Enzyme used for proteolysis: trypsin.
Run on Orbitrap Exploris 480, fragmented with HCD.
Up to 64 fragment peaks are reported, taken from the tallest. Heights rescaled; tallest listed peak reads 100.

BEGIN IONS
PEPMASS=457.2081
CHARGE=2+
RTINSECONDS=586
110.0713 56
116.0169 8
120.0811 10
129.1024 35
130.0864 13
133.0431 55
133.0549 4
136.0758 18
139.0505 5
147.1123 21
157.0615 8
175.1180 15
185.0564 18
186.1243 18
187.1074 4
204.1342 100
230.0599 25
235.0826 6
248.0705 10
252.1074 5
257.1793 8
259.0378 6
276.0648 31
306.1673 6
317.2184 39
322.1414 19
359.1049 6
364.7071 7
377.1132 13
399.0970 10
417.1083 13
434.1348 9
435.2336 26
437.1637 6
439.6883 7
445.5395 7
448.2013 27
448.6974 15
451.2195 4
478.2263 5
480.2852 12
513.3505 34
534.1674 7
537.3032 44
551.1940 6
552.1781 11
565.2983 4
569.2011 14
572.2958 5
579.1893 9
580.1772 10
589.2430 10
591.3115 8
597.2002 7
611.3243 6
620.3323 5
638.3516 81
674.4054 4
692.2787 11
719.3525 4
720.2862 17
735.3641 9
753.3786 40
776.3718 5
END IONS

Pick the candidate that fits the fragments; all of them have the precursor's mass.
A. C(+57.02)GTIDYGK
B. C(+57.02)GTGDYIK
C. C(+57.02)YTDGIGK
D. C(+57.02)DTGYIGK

C(+57.02)DTGYIGK, candidate D. Counting the matched b and y ions gives 3 for A, 2 for B, 5 for C and 11 for D.

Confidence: confident
Peak annotations: {"y1": 147.11, "y2": 204.13, "y3": 317.22, "y4": 480.29, "y5": 537.30, "y6": 638.35, "y7": 753.38, "b2": 276.06, "b3": 377.11, "b4": 434.13, "b5": 597.20, "y1-H2O": 129.10, "y1-NH3": 130.09, "y2-H2O": 186.12, "y2-NH3": 187.11, "y7-H2O": 735.36, "b3-H2O": 359.10, "b5-H2O": 579.19, "a1": 133.04, "a2": 248.07, "a5": 569.20, "p-H2O++": 448.20, "p-NH3++": 448.70, "int(TGY)": 322.14, "int(DTGY)": 437.16, "Y immonium": 136.08}